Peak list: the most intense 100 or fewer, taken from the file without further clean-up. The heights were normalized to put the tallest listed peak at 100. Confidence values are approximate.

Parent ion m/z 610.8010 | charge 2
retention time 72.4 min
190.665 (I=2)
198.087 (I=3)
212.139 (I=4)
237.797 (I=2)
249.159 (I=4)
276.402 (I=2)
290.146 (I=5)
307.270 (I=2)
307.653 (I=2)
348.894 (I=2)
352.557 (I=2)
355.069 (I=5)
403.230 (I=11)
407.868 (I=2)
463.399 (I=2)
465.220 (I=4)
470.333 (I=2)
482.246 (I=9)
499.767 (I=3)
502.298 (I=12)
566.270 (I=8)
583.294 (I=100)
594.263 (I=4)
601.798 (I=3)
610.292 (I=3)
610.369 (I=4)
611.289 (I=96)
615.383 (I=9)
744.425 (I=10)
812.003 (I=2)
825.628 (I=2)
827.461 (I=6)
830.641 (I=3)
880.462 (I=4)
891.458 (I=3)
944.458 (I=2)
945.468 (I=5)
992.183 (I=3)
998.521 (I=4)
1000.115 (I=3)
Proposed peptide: GTGNM[Oxidation]ELVLDR
Conf.: 99%
Could also be: none found
Mods: oxidation on M5
Elemental formula: C49H85N15O19S
Theoretical neutral mass: 1219.5867 Da
Precursor error: +0.6 ppm
Intensity explained: 19%
Cleavages seen: 6 of 10
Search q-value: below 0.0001
Protein's organism: Chlorobaculum tepidum
Neutral mass: 1219.587 Da
Fragment matches: b_3-H2O at 198.087 | y_2 at 290.146 | y_3 at 403.230 | y_4 at 502.298 | precursor-H2O++ at 601.798 | y_5 at 615.383 | y_6 at 744.425 | y_7-CH4SO at 827.461 | y_7 at 891.458 | y_9-CH4SO at 998.521

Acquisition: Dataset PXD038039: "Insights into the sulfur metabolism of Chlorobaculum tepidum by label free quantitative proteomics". organism=Chlorobaculum tepidum TLS. The proteins underwent trypsin digestion. Fragment ions were generated by HCD.